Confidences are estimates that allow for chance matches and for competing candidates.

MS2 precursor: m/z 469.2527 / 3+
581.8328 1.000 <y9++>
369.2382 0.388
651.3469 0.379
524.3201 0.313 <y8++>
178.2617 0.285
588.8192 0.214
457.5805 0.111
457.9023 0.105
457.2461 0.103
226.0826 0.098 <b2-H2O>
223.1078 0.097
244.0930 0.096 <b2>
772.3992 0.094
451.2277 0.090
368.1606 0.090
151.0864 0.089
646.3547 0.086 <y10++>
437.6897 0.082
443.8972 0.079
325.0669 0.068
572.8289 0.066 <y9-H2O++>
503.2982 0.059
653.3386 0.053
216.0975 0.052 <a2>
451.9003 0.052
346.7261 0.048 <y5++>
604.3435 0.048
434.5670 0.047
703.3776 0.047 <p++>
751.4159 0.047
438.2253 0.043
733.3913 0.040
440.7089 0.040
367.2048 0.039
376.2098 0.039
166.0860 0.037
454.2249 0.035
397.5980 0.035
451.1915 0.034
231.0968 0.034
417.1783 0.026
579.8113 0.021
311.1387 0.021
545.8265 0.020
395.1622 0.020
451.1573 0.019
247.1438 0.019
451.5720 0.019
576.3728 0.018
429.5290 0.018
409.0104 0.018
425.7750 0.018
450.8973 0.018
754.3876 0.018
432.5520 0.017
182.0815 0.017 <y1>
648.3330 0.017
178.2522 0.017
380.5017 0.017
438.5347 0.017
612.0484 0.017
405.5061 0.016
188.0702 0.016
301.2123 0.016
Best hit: NEDLNQLIKRY
Confidence in the match: 0.99
Elemental formula: C61H100N18O20
Mass error: +0.1 ppm
Matched intensity: 35%
Cleavages seen: 5 of 10
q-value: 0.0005
Species: Homo sapiens

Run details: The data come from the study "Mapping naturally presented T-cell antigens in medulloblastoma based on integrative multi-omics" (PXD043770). The sample was obtained from Homo sapiens. Conditions of this sample: material: brain tumor tissue; clinical group: medulloblastoma; extract: HLA class I immunoprecipitation (W6/32). Protease digestion: not performed. Instrument = Orbitrap Fusion Lumos; fragmentation = CID.